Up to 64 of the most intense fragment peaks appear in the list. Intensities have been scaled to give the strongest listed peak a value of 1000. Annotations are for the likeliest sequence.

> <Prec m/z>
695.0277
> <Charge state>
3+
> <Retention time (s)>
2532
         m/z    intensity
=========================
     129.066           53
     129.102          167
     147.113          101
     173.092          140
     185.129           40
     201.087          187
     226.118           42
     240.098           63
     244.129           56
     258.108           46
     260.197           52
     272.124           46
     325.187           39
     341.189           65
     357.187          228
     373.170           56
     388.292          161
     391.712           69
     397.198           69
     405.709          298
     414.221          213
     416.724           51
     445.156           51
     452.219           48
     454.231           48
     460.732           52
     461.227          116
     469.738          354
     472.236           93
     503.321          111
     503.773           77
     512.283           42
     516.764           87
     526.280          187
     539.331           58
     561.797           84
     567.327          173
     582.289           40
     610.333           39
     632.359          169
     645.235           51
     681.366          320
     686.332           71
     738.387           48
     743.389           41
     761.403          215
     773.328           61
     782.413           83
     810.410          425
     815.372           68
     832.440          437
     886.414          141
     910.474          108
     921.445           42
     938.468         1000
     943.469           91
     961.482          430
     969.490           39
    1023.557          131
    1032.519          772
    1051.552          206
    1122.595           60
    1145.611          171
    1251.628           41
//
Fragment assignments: 147.11 is y_1 +K; 260.20 is y_2 +I; 388.29 is y_3 +K; 503.32 is y_4 +D; 632.36 is y_5 +E; 761.40 is y_6 +E; 832.44 is y_7 +A; 416.72 is y_7^2+; 961.48 is y_8 +E; 1032.52 is y_9 +A; 516.76 is y_9^2+; 1145.61 is y_10 +I; 201.09 is b_2 +AE; 357.19 is b_3 +R; 567.33 is b_5 +PL; 681.37 is b_6 +N; 341.19 is b_6^2+; 810.41 is b_7 +E; 405.71 is b_7^2+; 938.47 is b_8 +Q; 469.74 is b_8^2+; 1051.55 is b_9 +I; 526.28 is b_9^2+; 1122.60 is b_10 +A; 561.80 is b_10^2+; 1251.63 is b_11 +E; 129.10 is y_1-H2O; 743.39 is y_6-H2O; 943.47 is y_8-H2O; 472.24 is y_8-H2O^2+; 397.20 is b_7-NH3^2+; 921.45 is b_8-NH3; 460.73 is b_8-H2O^2+; 461.23 is b_8-NH3^2+; 173.09 is a_2; 539.33 is a_5; 782.41 is a_7; 910.47 is a_8; 1023.56 is a_9; 185.13 is internal IA; 240.10 is internal EQ-H2O; 244.13 is internal DK; 258.11 is internal EQ; 272.12 is internal AEA; 325.19 is internal PLN; 373.17 is internal EDK; 445.16 is internal AEED; 454.23 is internal PLNE; 582.29 is internal PLNEQ
Match: AERPLNEQIAEAEEDKIK 0.99
Elemental formula: C88H147N25O33; Theoretical neutral mass: 2082.0593 Da; Precursor error: +0.9 ppm; Matched intensity: 88%; From protein: Secretogranin-3 (SCG3, Q8WXD2); Residues: 38-55; Measured neutral mass: 2082.061 Da; Residues the ladder does not order: A1-E2, P4-L5

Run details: Species: Homo sapiens. For these spectra the fragmentation method was HCD.